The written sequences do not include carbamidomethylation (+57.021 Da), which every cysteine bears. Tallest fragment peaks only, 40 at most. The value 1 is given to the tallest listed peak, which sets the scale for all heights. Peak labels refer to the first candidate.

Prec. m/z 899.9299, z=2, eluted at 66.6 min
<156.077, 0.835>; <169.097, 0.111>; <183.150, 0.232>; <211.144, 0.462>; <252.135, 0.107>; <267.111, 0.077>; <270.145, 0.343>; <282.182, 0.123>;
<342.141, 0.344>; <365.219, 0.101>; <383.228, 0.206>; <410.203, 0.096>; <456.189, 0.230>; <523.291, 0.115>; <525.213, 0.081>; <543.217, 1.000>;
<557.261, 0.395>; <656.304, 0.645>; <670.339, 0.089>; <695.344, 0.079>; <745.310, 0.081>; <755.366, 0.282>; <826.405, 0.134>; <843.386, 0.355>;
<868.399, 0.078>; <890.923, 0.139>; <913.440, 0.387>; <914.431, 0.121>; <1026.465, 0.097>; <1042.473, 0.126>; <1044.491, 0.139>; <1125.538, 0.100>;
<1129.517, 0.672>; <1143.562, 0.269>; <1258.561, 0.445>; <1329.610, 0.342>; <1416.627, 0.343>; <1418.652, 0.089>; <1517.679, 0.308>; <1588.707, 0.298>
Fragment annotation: 156.08 y1; 342.14 y3; 456.19 y4; 543.22 y5; 656.30 y6; 755.37 y7; 826.41 y8; 913.44 y9; 1042.47 y10; 1129.52 y11; 1258.56 y12; 1329.61 y13; 1416.63 y14; 1517.68 y15; 1588.71 y16; 843.39 y17^2+; 211.14 b2; 282.18 b3; 383.23 b4; 670.34 b7; 1044.49 b11; 1143.56 b12; 267.11 y2-18; 525.21 y5-18; 365.22 b4-18; 523.29 b6-18; 868.40 b9-18; 1026.47 b11-18; 1125.54 b12-18; 183.15 a2; 890.92 p-18^2+; 169.10 internal PA; 252.14 internal PAT-18; 270.15 internal PAT; 557.26 internal PATSAE
Ranking:
1. LPATSAESESAVISNGEH	confident
Matched intensity: 96%
Cleavages seen: 16 of 17
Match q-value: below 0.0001
Protein match: Hydroxymethylglutaryl-CoA synthase, cytoplasmic (Hmgcs1, Q8JZK9)
Species: Mus musculus
Order not fixed by the main ion series: G16-E17

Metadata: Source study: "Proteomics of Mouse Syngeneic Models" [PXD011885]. The sample was prepared from Mus musculus. Sample details: strain: EL4; tumor type: T cell lymphoma; extract: membrane-enriched fraction. The digest was prepared with trypsin. For these measurements the instrument was Q Exactive and fragmentation was done by HCD.